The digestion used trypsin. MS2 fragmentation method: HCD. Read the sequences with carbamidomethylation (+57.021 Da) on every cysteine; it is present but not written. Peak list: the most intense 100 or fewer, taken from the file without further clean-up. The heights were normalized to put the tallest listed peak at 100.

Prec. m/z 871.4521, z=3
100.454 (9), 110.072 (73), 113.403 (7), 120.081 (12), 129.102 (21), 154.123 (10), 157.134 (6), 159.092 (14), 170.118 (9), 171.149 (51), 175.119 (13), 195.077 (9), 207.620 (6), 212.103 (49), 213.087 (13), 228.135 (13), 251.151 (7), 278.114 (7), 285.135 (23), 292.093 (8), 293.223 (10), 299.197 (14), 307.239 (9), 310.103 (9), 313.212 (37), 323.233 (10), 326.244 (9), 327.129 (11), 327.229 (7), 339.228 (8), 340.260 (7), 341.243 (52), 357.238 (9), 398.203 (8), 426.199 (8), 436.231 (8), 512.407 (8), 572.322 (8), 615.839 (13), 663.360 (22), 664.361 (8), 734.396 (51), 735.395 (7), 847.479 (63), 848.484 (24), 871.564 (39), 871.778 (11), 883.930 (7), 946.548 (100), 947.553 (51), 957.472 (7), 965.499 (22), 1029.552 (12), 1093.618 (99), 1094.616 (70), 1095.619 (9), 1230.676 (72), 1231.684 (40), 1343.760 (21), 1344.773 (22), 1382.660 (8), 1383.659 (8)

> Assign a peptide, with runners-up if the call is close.
NPDVEKDCPTIIHFVLANINFR, near certain

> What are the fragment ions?
110.072,immonium H
120.081,immonium F
175.119,y1
195.077,b2-NH3
212.103,b2
213.087,internal-PD
228.135,internal-NI
251.151,internal-IH
285.135,internal-HF
310.103,b3-NH3
327.129,b3
398.203,a4
426.199,b4
436.231,y3
615.839,y10²⁺
663.360,y5
664.361,y5+i
734.396,y6
735.395,y6+i
847.479,y7
848.484,y7+i
946.548,y8
947.553,y8+i
965.499,y16²⁺
1029.552,y17²⁺
1093.618,y9
1094.616,y9+i
1095.619,y9+2i
1230.676,y10
1231.684,y10+i
1343.760,y11
1344.773,y11+i
1382.660,b12
1383.659,b12+i

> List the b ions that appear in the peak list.
b2, b3, b4 and b12.

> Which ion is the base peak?
m/z 946.548 corresponds to y8, i.e. the last 8 residues (VLANINFR), charge 1+.